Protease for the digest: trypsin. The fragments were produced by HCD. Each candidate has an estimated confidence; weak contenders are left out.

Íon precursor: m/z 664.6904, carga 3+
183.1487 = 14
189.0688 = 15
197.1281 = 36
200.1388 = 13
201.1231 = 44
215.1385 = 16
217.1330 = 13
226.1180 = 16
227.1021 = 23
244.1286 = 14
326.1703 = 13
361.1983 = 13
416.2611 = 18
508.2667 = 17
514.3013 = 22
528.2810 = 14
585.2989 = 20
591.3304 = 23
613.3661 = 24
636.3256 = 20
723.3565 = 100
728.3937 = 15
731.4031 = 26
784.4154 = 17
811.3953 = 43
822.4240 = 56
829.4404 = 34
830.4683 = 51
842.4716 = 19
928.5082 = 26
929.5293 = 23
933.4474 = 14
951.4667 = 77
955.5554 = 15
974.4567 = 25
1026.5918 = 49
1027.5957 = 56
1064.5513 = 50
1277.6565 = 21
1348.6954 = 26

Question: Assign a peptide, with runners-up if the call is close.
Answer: VTSIDKANVLEVSQFWR (confident, 99%)

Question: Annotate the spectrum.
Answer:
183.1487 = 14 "unassigned"
189.0688 = 15 "unassigned"
197.1281 = 36 "unassigned"
200.1388 = 13 "int. KA"
201.1231 = 44 "b2"
215.1385 = 16 "unassigned"
217.1330 = 13 "unassigned"
226.1180 = 16 "unassigned"
227.1021 = 23 "unassigned"
244.1286 = 14 "int. DK"
326.1703 = 13 "unassigned"
361.1983 = 13 "y2"
416.2611 = 18 "unassigned"
508.2667 = 17 "y3"
514.3013 = 22 "unassigned"
528.2810 = 14 "unassigned"
585.2989 = 20 "unassigned"
591.3304 = 23 "unassigned"
613.3661 = 24 "unassigned"
636.3256 = 20 "y4"
723.3565 = 100 "y5"
728.3937 = 15 "unassigned"
731.4031 = 26 "unassigned"
784.4154 = 17 "unassigned"
811.3953 = 43 "unassigned"
822.4240 = 56 "y6"
829.4404 = 34 "b8"
830.4683 = 51 "unassigned"
842.4716 = 19 "unassigned"
928.5082 = 26 "b9"
929.5293 = 23 "unassigned"
933.4474 = 14 "unassigned"
951.4667 = 77 "y7"
955.5554 = 15 "unassigned"
974.4567 = 25 "unassigned"
1026.5918 = 49 "unassigned"
1027.5957 = 56 "unassigned"
1064.5513 = 50 "y8"
1277.6565 = 21 "y10"
1348.6954 = 26 "y11"

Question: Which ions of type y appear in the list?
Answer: y2, y3, y4, y5, y6, y7, y8, y10 and y11.

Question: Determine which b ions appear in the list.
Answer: b2, b8 and b9.

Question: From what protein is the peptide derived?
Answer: 3-isopropylmalate dehydrogenase (leuB, P59028), residues 183 to 199.

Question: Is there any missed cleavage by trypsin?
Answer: 1 found, after K6.